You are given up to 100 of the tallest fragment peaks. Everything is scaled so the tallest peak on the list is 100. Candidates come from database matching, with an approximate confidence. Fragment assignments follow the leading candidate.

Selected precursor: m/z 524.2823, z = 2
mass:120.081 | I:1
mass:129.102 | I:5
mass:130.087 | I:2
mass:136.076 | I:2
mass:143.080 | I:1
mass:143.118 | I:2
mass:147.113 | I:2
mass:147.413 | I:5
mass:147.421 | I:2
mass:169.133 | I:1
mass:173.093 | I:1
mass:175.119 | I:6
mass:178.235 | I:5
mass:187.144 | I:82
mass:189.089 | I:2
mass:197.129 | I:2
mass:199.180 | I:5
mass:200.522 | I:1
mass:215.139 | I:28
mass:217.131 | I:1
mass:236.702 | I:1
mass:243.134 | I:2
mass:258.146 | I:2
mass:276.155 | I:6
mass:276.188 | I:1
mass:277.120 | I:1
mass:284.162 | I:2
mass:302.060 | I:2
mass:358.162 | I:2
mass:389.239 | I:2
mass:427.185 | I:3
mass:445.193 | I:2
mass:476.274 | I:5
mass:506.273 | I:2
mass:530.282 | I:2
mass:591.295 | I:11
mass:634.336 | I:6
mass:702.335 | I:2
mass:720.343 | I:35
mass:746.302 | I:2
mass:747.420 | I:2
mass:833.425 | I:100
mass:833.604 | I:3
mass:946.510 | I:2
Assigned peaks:
y1 +K 147.11
y2 +E 276.16
y3 +L 389.24
y4 +S 476.27
y5 +D 591.30
y6 +E 720.34
y7 +L 833.43
y8 +L 946.51
b2 +TL 215.14
y1-H2O 129.10
y1-NH3 130.09
y2-H2O 258.15
y6-H2O 702.34
b2-H2O 197.13
a2 187.14
internal-LE 243.13
internal-LED 358.16
internal-LEDS 445.19
Interpretation: TLLEDSLEK, 99%
Modified residues: none | Monoisotopic mass: 1046.5496 Da | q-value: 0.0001 | From protein: Uncharacterized protein LOC113493035 (LOC113493035, A0A7E5VE98) | Species: Trichoplusia ni | Measured neutral mass: 1046.550 Da

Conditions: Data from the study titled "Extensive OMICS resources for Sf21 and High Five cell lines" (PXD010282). The study's record names Spodoptera frugiperda and Trichoplusia ni. Sample conditions: strain: High Five; material: cells; extract: tryptic peptides, high pH reversed-phase prefractionated; method: MaxQuant Andromeda peak list, HCD FTMS. Cleaved with trypsin. Peaks come from MaxQuant's processed lists, in which most multiply charged fragments are given as 1+.